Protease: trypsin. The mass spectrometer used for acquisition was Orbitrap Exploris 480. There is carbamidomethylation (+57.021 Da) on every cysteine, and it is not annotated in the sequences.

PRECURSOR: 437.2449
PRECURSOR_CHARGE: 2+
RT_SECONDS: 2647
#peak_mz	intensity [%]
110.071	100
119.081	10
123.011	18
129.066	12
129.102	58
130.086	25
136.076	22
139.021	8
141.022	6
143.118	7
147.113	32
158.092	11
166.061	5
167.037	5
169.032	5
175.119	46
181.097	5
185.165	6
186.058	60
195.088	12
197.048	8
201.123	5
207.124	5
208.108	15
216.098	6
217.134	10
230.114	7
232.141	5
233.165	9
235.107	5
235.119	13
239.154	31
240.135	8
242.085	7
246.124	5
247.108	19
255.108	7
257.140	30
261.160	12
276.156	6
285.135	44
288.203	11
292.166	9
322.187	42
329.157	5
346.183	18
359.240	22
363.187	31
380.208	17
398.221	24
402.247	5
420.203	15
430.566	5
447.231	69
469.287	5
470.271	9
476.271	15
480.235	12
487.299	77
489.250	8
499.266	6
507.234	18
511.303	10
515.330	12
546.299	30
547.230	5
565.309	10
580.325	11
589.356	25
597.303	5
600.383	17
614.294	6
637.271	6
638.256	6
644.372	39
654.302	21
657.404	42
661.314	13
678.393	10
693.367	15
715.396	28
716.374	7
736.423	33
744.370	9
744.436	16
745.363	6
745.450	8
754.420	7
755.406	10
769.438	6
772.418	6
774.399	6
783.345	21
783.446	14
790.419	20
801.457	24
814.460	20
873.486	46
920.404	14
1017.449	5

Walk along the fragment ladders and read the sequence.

Precursor: m/z 437.2449; charge: 2+; neutral mass: 872.475 Da.

y series, read from the C-terminus, starting from water plus a proton (19.018):
y1 147.113: +128.095 = K
y2 276.156: +129.043 = E
y3 363.187: +87.031 = S
y4 476.271: +113.084 = L/I
y5 589.356: +113.085 = L/I
y6 736.423: +147.067 = F
Mass difference, last y ion to MH+: 137.06 = H

Here is the b series, read from the N-terminus and starting from a proton (1.007):
b2 285.135: +284.128 = a gap that could be F + H
b3 398.221: +113.086 = L/I
b4 511.303: +113.082 = L/I
Remainder from the last b ion to MH+ minus water: 344.17 = a gap that this step does not resolve

The match is HFIISEK (calculated mass 872.476 Da). Telling L from I takes more than these masses.

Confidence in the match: 99%
Fragment matches: 110.07 -> Imm-H, 129.10 -> y1-H2O, 130.09 -> y1-NH3, 147.11 -> y1, 257.14 -> a2, 276.16 -> y2, 285.14 -> b2, 363.19 -> y3, 380.21 -> b3-H2O, 398.22 -> b3, 476.27 -> y4, 511.30 -> b4, 580.33 -> b5-H2O, 589.36 -> y5, 736.42 -> y6, 873.49 -> parent
Probably mixed in: AGSGIQALR, 2+, precursor 436.75. Ions: 129.07 -> b2, 175.12 -> y1, 216.10 -> b3, 288.20 -> y2, 359.24 -> y3, 487.30 -> y4, 600.38 -> y5, 657.40 -> y6, 744.44 -> y7, 801.46 -> y8